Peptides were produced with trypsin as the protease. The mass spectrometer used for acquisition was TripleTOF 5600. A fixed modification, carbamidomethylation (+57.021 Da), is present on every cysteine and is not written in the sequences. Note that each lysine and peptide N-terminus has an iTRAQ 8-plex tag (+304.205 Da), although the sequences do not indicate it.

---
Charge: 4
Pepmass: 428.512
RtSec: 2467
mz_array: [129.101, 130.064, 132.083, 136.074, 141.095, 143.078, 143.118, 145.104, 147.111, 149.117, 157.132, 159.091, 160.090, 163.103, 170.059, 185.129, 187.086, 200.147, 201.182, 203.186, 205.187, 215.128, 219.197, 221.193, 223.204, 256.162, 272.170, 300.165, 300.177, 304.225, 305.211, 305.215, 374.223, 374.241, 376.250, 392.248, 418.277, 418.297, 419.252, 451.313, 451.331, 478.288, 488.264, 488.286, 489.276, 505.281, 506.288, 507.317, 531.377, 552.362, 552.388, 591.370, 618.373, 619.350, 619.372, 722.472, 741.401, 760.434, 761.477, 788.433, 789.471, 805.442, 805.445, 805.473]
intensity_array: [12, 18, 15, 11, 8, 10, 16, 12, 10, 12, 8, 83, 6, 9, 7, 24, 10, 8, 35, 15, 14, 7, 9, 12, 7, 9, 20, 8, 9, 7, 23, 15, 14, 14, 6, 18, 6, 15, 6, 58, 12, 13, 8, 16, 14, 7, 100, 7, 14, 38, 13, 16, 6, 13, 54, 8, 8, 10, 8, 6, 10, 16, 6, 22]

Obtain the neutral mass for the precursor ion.
With 1.00728 as the proton mass, (m/z − 1.00728) × 4 = 1710.019 Da.

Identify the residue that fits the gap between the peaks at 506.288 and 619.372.
A gap of 113.084 fits leucine or isoleucine (L/I), residue mass 113.084.

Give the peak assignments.
int. LA-CO = 157.132; imm(W) = 159.091; int. LA = 185.129; cleaved tag = 305.211; b1 = 392.248; y1 = 451.313; a2 = 478.288; b2-H2O = 488.286; b2 = 506.288; y2 = 552.362; a3 = 591.370; b3 = 619.372; y4 = 722.472; b4-NH3 = 788.433; b4 = 805.445

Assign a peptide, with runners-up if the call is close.
1. SNIWLAAVTK | 0.99

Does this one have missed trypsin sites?
The peptide contains none.